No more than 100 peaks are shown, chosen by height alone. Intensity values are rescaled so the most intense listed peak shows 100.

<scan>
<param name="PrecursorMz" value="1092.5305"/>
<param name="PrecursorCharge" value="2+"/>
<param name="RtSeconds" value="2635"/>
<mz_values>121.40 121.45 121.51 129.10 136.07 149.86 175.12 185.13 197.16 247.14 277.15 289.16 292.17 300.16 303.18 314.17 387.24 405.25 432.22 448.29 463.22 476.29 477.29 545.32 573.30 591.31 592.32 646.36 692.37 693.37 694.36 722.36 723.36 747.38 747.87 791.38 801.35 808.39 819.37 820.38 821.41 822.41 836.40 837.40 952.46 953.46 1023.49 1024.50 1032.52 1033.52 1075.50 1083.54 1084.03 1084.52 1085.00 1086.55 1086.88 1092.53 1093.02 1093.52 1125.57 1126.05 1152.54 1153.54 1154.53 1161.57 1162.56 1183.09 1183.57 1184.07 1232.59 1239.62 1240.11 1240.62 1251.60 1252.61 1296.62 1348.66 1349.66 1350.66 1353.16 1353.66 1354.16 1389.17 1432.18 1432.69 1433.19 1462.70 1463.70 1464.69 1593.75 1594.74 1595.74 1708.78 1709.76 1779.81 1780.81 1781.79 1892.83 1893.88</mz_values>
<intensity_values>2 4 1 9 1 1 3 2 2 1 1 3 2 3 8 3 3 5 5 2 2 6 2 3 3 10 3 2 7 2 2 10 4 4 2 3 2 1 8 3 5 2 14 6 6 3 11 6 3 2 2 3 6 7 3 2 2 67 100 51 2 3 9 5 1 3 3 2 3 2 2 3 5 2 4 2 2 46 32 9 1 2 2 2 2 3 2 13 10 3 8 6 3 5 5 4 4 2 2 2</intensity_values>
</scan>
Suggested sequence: KYLADMNPVEAMEFIEQR
Confidence in the match: confident
PTMs: none
Formula: C96H150N24O30S2
Intensity explained: 58%
Bonds covered: 15 of 17
Order not shown by the fragments: K1-Y2, F14-I15
Fragment assignments:
  136.07 imm(Y)
  175.12 y(1)
  185.13 int. LA
  277.15 int. YL
  292.17 b(2)
  300.16 int. LAD
  303.18 y(2)
  387.24 b(3)-H2O
  405.25 b(3)
  432.22 y(3)
  463.22 int. YLAD
  476.29 b(4)
  477.29 b(4) iso1
  573.30 b(5)-H2O
  591.31 b(5)
  592.32 b(5) iso1
  692.37 y(5)
  693.37 y(5) iso1
  694.36 a(6)
  722.36 b(6)
  723.36 b(6) iso1
  819.37 b(7)-NH3
  820.38 b(7)-NH3 iso1
  821.41 y(6)
  836.40 b(7)
  837.40 b(7) iso1
  952.46 y(7)
  953.46 y(7) iso1
  1023.49 y(8)
  1024.50 y(8) iso1
  1032.52 b(9)
  1033.52 b(9) iso1
  1092.53 p++
  1152.54 y(9)
  1153.54 y(9) iso1
  1161.57 b(10)
  1232.59 b(11)
  1251.60 y(10)
  1252.61 y(10) iso1
  1348.66 y(11)
  1349.66 y(11) iso1
  1350.66 y(11) iso2
  1462.70 y(12)
  1463.70 y(12) iso1
  1593.75 y(13)
  1594.74 y(13) iso1
  1595.74 y(13) iso2
  1708.78 y(14)
  1779.81 y(15)
  1780.81 y(15) iso1

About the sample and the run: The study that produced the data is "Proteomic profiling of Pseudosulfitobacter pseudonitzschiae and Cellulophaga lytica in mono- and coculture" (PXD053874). Species in the dataset: Cellulophaga lytica and Pseudosulfitobacter pseudonitzschiae. Sample details: material: cells from agar colonies; medium: RMAR agar (1.2% agar). Protease: trypsin. Fragmentation was carried out by HCD, with Orbitrap Exploris 480 as the instrument.